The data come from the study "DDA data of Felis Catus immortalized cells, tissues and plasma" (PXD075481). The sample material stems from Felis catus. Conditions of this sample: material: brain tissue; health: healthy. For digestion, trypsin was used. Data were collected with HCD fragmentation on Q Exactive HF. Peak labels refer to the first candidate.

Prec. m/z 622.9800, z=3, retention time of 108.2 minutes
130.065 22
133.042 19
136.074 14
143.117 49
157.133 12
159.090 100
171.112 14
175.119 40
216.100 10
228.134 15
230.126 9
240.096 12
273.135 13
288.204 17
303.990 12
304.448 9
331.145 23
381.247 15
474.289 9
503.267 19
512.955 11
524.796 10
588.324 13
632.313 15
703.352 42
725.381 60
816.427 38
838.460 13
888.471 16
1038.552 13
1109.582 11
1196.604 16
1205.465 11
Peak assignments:
175.119 y1 +R
288.204 y2 +I
474.289 y3 +W
588.324 y4 +N
725.381 y5 +H
838.460 y6 +I
1038.552 y8 +EA
1109.582 y9 +A
1196.604 y10 +S
228.134 b2 +IN
159.090 immonium W
Likeliest peptide: INWEQSAEAIHNWIR (99%)
Bond coverage: 10 of 14
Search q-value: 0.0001
Protein match: 10-formyltetrahydrofolate dehydrogenase (ALDH1L1, A0ABI7XFW3)
Position in protein: 211-225